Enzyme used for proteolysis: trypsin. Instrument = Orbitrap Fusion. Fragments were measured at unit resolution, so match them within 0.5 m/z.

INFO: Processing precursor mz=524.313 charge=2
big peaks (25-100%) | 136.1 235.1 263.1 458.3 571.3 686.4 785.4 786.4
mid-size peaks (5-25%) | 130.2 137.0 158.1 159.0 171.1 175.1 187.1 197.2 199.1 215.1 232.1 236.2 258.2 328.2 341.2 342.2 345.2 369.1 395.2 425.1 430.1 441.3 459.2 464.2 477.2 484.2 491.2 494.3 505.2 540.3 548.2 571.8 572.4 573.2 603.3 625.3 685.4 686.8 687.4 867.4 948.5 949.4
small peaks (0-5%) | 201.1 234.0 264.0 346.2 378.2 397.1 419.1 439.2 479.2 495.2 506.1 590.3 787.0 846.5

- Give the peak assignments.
  175.1 = y1+, 232.1 = y2+, 345.2 = y3+, 458.3 = y4+, 571.3 = y5+, 686.4 = y6+, 785.4 = y7+, 948.5 = y8+, 263.1 = b2+, 477.2 = b4+, 590.3 = b5+, 158.1 = y1-NH3+, 215.1 = y2-NH3+, 328.2 = y3-NH3+, 441.3 = y4-NH3+, 685.4 = b6-H2O+, 235.1 = a2+, 136.1 = Y immonium, 786.4 = y7+ isotope, 949.4 = y8+ isotope

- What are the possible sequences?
  VYVDILLGR
Probability correct: 99%

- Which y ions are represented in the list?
  y1, y2, y3, y4, y5, y6, y7 and y8.

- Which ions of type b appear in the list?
  b2, b4 and b5.

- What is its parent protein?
  Phosphate-binding protein (Tery_3534, Q10YQ2), residues 140 to 148.

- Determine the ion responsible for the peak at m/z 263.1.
  m/z 263.1: b2+, the first 2 residues (VY), charge 1+.